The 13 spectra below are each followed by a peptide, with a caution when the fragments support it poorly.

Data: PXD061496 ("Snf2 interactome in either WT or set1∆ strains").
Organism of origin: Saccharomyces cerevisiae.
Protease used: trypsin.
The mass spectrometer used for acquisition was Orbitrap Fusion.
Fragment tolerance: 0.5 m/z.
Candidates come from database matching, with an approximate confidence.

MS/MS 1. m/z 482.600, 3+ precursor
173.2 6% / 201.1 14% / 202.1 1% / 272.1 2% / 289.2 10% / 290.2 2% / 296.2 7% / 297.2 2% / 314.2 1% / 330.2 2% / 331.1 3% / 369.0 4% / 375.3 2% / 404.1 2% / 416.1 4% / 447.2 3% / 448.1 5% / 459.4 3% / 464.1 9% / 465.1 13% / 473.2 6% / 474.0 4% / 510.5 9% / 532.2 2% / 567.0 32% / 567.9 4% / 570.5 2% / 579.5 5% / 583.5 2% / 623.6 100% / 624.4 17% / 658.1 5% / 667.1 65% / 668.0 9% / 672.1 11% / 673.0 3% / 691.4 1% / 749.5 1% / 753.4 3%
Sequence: ISLLRPSFQN(deam)NR (confidence 80%); or ISLLRPSFQNN(deam)R (confidence 10%)
The doubt is over which residue is modified.
Fragment ions under the best match: {"a2": 173.2, "b2": 201.1, "y2-NH3": 272.1, "y2": 289.2, "b3-H2O": 296.2, "b3": 314.2, "y8++": 510.5, "y4": 532.2, "y9++": 567.0, "b10++": 579.5, "b5": 583.5, "y10++": 623.6, "y11++": 667.1}

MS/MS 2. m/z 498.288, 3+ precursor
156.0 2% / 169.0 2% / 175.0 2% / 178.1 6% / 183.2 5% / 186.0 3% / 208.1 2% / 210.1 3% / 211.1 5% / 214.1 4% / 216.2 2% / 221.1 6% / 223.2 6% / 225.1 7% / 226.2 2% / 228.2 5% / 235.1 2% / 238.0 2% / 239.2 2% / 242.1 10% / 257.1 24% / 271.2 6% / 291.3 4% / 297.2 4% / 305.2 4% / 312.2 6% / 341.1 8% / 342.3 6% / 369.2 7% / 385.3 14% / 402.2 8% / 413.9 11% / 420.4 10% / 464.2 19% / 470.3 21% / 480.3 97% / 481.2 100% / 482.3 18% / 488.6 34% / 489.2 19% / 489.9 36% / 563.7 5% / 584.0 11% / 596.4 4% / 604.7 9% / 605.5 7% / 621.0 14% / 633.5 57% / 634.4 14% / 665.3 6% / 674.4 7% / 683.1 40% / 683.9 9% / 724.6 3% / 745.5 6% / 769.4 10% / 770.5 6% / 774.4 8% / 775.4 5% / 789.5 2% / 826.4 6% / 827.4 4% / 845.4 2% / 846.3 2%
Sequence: KVVIVK(cam)PHDEGSK (confidence 35%); or KVVIVKPH(cam)DEGSK (confidence 10%); or KVVIVKPHD(cam)EGSK (confidence 10%)
The doubt is over which residue is modified.
Fragment ions under the best match: {"b2-H2O": 210.1, "b2": 228.2, "y3": 291.3, "y7++": 385.3, "y4": 420.4, "b8++": 480.3, "y10++": 584.0, "y11++": 633.5, "y12++": 683.1, "b6": 724.6, "y7": 769.4, "y7 isotope": 770.5}

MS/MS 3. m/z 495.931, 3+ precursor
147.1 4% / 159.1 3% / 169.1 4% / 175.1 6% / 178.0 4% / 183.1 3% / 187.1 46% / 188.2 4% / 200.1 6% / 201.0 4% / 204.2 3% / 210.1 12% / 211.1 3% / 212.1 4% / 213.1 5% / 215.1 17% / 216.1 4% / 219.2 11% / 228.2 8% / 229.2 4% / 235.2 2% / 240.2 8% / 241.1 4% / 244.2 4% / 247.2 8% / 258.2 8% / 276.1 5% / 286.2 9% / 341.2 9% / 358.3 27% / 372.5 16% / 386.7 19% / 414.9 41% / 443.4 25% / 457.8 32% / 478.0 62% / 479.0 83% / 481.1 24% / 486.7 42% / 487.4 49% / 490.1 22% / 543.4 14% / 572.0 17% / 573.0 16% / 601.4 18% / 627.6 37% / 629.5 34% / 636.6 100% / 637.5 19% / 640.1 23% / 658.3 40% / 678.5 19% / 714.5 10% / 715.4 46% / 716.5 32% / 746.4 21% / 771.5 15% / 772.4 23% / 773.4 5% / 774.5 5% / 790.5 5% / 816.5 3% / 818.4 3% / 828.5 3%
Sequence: DVE(cam)KELPDKVEK (confidence 50%); or DVEKE(cam)LPDKVEK (confidence 10%); or DVEK(cam)ELPDKVEK (confidence 10%)
The doubt is over which residue is modified.
Fragment ions under the best match: {"y1": 147.1, "a2": 187.1, "b2": 215.1, "y2-H2O": 258.2, "y2": 276.1, "y6++ or y3-NH3": 358.3, "b6++": 386.7, "y7++": 414.9, "y11+++": 457.8, "y8++": 479.0, "p-H2O+++": 490.1, "y9++": 543.4, "y5-NH3": 601.4, "y10++": 636.6, "b5": 658.3, "y6": 715.4, "b6": 771.5, "y7": 828.5}

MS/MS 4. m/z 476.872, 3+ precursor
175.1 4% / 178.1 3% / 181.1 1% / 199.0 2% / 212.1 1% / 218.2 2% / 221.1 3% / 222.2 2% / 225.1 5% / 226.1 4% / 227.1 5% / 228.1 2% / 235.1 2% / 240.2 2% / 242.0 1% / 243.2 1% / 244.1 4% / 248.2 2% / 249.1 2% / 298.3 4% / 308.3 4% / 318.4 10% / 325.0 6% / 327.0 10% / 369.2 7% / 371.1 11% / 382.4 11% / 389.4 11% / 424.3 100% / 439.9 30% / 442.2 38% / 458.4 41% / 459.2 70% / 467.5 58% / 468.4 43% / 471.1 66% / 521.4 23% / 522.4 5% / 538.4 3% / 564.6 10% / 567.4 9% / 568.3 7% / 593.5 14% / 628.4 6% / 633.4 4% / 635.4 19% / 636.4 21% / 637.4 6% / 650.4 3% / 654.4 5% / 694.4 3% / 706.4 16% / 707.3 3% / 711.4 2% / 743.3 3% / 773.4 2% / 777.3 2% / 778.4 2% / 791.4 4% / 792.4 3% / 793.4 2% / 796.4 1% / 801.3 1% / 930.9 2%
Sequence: QDGSYTYHS(fo)TNK (confidence 50%); or QDGSYTYHST(fo)NK (confidence 30%)
The doubt is over which residue is modified.
Fragment ions under the best match: {"b2-NH3": 227.1, "b6++": 327.0, "b4-NH3 or y9-H2O+++": 371.1, "y6++": 389.4, "y7++": 439.9, "y4-H2O": 459.2, "p-H2O+++": 471.1, "y8++": 521.4, "y9++": 564.6, "y10++": 593.5, "y6": 777.3}

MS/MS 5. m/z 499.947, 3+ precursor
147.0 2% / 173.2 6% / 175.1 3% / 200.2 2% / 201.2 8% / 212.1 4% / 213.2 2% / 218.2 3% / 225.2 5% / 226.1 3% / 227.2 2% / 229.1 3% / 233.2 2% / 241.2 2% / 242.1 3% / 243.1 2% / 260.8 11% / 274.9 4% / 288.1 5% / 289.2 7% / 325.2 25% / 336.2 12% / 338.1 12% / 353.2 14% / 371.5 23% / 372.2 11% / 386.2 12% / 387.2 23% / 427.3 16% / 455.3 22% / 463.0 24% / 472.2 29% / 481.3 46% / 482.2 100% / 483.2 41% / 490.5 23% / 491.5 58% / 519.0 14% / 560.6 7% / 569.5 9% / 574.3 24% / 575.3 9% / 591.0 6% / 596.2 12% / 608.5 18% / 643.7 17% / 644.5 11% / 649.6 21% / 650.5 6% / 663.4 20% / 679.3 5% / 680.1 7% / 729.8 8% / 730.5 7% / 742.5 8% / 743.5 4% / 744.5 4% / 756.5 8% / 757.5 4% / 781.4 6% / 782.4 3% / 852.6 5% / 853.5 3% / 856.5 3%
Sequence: not identified

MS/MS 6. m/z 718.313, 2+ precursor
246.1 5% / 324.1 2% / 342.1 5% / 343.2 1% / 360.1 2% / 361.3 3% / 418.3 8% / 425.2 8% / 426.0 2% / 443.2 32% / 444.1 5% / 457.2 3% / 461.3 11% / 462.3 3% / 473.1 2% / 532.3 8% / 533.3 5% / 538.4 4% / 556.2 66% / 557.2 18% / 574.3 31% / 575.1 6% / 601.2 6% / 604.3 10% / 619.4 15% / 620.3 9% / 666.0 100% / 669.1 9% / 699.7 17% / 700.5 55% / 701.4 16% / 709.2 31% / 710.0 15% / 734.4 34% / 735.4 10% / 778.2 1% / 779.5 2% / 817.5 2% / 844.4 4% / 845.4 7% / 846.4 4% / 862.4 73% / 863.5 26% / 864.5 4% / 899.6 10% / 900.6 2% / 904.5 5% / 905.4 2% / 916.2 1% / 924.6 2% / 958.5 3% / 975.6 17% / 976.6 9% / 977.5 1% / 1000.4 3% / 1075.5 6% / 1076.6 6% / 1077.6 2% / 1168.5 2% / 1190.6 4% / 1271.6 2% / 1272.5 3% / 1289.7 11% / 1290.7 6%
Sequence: (fo)-EDSTIQDSNGDVK (confidence 75%); or EDS(fo)TIQDSNGDVK (confidence 10%)
The doubt is over which residue is modified.
Fragment ions under the best match: {"y2": 246.1, "b3-H2O": 342.1, "y3": 361.3, "y4": 418.3, "b4-H2O": 443.2, "b4-H2O isotope": 444.1, "b4": 461.3, "b4 isotope": 462.3, "y5": 532.3, "b5-H2O": 556.2, "b5-H2O isotope": 557.2, "b5": 574.3, "b5 isotope": 575.1, "y6": 619.4, "p-H2O++": 709.2, "y7": 734.4, "y7 isotope": 735.4, "b7": 817.5, "y8-H2O": 844.4, "y8-NH3": 845.4, "y8-NH3 isotope": 846.4, "y8": 862.4, "y8 isotope": 863.5, "b8": 904.5, "b8 isotope": 905.4, "y9-NH3": 958.5, "y9": 975.6, "y9 isotope": 976.6, "b9-H2O": 1000.4, "b10": 1075.5, "y10": 1076.6, "y10 isotope": 1077.6, "b11": 1190.6, "b12-H2O": 1271.6, "b12-NH3": 1272.5, "b12": 1289.7, "b12 isotope": 1290.7}

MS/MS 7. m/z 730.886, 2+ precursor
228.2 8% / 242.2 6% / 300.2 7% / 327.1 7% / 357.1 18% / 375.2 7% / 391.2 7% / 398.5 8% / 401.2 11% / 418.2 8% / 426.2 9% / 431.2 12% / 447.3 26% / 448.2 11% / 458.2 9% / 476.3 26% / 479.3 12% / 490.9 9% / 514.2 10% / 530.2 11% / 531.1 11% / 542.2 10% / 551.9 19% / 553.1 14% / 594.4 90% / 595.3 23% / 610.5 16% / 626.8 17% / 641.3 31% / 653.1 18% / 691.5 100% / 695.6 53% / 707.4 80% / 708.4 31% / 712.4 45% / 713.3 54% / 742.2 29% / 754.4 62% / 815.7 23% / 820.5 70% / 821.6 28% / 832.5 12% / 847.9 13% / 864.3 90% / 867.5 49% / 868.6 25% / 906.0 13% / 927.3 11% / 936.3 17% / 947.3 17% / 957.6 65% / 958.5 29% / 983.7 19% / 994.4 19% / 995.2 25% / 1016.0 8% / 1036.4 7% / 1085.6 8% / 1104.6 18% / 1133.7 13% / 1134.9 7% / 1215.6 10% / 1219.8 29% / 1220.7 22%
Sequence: LQDFHLIFSNAR (confidence 99%)
Share of listed intensity explained: 47%
Fragment ions: {"y2-H2O": 228.2, "b2": 242.2, "b3": 357.1, "y4": 447.3, "y4 isotope": 448.2, "a4": 476.3, "y8++": 479.3, "y5": 594.4, "y5 isotope": 595.3, "y10++": 610.5, "b5": 641.3, "y6": 707.4, "y6 isotope": 708.4, "b6": 754.4, "y7": 820.5, "y7 isotope": 821.6, "b7": 867.5, "b7 isotope": 868.6, "y8": 957.6, "y8 isotope": 958.5, "y9": 1104.6, "b10": 1215.6}

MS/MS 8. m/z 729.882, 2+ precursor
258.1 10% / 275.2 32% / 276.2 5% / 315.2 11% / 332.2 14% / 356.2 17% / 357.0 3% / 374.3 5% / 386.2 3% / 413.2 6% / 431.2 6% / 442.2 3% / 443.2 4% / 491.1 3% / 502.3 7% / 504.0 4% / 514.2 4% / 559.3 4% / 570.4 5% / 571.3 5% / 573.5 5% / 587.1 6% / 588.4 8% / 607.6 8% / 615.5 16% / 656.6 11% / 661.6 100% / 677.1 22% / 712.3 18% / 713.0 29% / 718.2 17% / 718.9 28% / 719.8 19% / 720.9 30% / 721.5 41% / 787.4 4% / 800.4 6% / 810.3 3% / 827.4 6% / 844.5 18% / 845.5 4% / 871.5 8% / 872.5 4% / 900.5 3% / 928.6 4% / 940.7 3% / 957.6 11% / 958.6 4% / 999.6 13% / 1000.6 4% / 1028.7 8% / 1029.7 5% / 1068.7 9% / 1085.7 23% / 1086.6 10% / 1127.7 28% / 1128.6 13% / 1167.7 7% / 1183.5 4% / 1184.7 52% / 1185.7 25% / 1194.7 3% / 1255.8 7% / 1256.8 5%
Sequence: unknown

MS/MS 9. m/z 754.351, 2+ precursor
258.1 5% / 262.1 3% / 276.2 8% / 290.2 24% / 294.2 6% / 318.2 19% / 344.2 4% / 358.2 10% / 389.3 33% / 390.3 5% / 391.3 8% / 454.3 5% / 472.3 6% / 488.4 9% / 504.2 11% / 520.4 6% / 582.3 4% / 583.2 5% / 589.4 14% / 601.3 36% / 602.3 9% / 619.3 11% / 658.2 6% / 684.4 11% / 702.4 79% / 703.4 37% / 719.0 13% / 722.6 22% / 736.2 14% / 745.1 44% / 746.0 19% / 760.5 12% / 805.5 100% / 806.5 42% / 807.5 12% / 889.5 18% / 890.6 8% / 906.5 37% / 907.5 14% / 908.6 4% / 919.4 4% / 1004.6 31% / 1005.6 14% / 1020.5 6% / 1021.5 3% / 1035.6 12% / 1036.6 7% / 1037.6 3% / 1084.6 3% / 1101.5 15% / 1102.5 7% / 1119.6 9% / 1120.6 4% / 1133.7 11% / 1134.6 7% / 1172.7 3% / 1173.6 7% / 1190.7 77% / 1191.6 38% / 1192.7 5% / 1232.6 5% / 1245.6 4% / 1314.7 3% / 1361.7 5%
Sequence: (cam)-M(ox)LGEDEGNTVLEK (confidence 70%)
Fragment ions: {"y2-H2O": 258.1, "y2": 276.2, "a2": 290.2, "b2": 318.2, "y3": 389.3, "y3 isotope": 390.3, "y4": 488.4, "b4": 504.2, "y5": 589.4, "b5-H2O": 601.3, "b5-H2O isotope": 602.3, "b5": 619.3, "p-H2O++": 745.1, "y7": 760.5, "b7": 805.5, "b7 isotope": 806.5, "y8": 889.5, "y8 isotope": 890.6, "b8": 919.4, "y9": 1004.6, "y9 isotope": 1005.6, "b9": 1020.5, "b9 isotope": 1021.5, "b10-H2O": 1101.5, "b10": 1119.6, "b10 isotope": 1120.6, "y10": 1133.7, "y10 isotope": 1134.6, "y11-H2O": 1172.7, "y11-NH3": 1173.6, "y11": 1190.7, "y11 isotope": 1191.6, "b11": 1232.6, "b12": 1361.7}

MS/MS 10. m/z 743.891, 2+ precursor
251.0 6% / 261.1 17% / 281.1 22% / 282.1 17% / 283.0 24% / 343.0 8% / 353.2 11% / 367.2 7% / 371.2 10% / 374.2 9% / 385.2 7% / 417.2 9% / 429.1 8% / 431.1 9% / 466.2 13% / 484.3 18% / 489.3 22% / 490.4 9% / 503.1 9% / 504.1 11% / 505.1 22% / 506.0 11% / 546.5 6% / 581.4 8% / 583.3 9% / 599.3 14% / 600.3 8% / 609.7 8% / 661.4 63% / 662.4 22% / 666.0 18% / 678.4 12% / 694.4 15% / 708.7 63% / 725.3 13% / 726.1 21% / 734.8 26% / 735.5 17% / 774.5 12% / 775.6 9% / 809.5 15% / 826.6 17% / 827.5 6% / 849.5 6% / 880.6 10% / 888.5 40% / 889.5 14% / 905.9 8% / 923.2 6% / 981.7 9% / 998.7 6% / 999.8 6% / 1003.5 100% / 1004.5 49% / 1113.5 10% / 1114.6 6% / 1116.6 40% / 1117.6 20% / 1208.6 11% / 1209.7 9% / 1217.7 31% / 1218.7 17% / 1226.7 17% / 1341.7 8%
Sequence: VGLTLDNID(cam)DINK (confidence 70%)
Fragment ions: {"y2": 261.1, "b4-H2O": 353.2, "b4": 371.2, "y3": 374.2, "b5": 484.3, "y4": 489.3, "y4 isotope": 490.4, "b6-H2O": 581.4, "b6": 599.3, "y5": 661.4, "y5 isotope": 662.4, "y11++": 666.0, "y12++": 694.4, "p-H2O++": 734.8, "y6": 774.5, "b8-NH3": 809.5, "b8": 826.6, "b8 isotope": 827.5, "y7": 888.5, "y7 isotope": 889.5, "b9": 998.7, "y8": 1003.5, "y8 isotope": 1004.5, "b10": 1113.5, "b10 isotope": 1114.6, "y9": 1116.6, "y9 isotope": 1117.6, "b11-H2O": 1208.6, "b11-H2O isotope": 1209.7, "y10": 1217.7, "y10 isotope": 1218.7, "b11": 1226.7}

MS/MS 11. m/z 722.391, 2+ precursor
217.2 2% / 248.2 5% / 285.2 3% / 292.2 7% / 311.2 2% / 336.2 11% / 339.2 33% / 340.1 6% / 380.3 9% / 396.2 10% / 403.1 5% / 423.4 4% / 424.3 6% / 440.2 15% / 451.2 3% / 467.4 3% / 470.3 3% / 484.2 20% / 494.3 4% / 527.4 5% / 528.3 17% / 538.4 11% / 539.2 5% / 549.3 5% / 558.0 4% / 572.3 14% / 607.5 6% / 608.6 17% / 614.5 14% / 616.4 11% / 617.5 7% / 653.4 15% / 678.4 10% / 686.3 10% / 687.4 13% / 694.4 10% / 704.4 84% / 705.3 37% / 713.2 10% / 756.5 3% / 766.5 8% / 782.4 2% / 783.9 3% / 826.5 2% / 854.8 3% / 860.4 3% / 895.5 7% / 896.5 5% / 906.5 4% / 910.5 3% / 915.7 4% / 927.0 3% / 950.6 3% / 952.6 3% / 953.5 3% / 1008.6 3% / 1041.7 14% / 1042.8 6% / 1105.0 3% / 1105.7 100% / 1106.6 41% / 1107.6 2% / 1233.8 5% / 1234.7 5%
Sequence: PLQPIEIDYTVR (confidence 90%)
Share of listed intensity explained: 41%
Fragment ions: {"a3": 311.2, "b3": 339.2, "y4": 538.4, "y4 isotope": 539.2, "b5": 549.3, "y10-H2O++": 608.6, "y5": 653.4, "b6": 678.4, "p-H2O++": 713.2, "y6": 766.5, "y7": 895.5, "y7 isotope": 896.5, "b8": 906.5, "y8": 1008.6, "y9": 1105.7, "y9 isotope": 1106.6, "y10": 1233.8, "y10 isotope": 1234.7}

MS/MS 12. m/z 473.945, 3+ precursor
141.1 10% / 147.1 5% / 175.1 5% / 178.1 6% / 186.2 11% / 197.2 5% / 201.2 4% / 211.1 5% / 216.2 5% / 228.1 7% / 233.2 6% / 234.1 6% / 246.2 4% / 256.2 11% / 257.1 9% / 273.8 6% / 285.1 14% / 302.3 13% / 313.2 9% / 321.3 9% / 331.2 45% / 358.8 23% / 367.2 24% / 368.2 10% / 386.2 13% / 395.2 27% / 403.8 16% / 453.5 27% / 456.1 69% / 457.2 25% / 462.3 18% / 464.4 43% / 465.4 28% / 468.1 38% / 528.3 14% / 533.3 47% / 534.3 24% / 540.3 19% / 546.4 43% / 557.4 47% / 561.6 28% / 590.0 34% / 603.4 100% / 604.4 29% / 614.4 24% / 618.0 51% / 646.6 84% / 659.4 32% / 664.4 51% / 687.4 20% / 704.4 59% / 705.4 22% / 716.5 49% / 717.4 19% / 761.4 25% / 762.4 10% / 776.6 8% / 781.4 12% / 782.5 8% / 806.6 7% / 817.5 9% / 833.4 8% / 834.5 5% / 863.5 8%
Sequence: KLSDIFLSK(cam)PSK (confidence 55%); or (cam)-KLSDIFLSKPSK (confidence 10%)
The doubt is over which residue is modified.
Fragment ions under the best match: {"y1": 147.1, "y2-H2O": 216.2, "y5++": 302.3, "y3-H2O": 313.2, "y3": 331.2, "y6++": 358.8, "p-H2O+++": 468.1, "b5-NH3": 540.3, "y9++": 546.4, "b5": 557.4, "y10++": 590.0, "y5": 603.4, "y5 isotope": 604.4, "y11++": 646.6, "b6-NH3": 687.4, "b6": 704.4, "b6 isotope": 705.4, "y6": 716.5, "y6 isotope": 717.4, "b7": 817.5, "y7": 863.5}

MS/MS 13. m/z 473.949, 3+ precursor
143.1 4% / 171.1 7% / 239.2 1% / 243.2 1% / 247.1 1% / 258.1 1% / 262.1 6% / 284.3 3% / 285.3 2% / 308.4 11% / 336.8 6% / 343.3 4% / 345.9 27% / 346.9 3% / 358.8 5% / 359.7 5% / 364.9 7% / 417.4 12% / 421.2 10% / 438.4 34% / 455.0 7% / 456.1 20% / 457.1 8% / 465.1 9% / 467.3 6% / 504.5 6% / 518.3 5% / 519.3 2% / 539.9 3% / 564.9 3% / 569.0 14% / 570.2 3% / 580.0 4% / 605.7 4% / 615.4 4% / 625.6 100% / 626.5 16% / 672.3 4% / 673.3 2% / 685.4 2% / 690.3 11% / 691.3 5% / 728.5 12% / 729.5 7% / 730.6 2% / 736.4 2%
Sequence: none found